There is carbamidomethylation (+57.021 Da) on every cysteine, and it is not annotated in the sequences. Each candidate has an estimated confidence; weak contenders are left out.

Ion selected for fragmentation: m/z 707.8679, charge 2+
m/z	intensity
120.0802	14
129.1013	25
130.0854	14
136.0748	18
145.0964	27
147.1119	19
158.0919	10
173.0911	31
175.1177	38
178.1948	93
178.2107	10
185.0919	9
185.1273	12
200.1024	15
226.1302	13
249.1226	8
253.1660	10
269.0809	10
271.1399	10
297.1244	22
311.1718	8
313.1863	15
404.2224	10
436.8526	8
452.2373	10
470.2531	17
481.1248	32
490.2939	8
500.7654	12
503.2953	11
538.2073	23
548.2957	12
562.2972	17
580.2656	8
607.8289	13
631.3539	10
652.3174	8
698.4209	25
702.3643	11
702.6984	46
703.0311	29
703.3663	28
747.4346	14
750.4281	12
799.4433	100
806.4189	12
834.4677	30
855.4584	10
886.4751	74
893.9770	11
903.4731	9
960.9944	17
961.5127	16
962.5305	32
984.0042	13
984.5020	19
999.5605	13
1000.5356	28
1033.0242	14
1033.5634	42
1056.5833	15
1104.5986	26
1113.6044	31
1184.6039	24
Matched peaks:
- 175.1177: y1
- 404.2224: y4
- 503.2953: y5
- 631.3539: y6
- 799.4433: y8
- 886.4751: y9
- 999.5605: y10
- 1056.5833: y11
- 1113.6044: y12
- 173.0911: b2
- 158.0919: y1-NH3
- 548.2957: y12-H2O 2+
- 145.0964: a2
Best hit: TAEGGLSPAQVTGAR (0.99)
Modified residues: none; Formula: C58H99N19O22; Precursor mass error: +0.0 ppm; Cleavages seen: 10 of 14; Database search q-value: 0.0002; Protein: Sarcoplasmic/endoplasmic reticulum calcium ATPase 3 (ATP2A3, Q93084); Residues: 19-33; Protein's organism: Homo sapiens; Measured neutral mass: 1413.721 Da

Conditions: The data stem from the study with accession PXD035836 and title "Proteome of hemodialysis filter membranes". Organism of origin: Homo sapiens. Conditions of this sample: material: hemodialysis membrane eluate; clinical group: end stage renal disease; treatment: hemodialysis; extract: chaotropic buffer elution; method: Orbitrap Fusion Lumos. The enzyme used for digestion was trypsin. The data were collected using HCD fragmentation.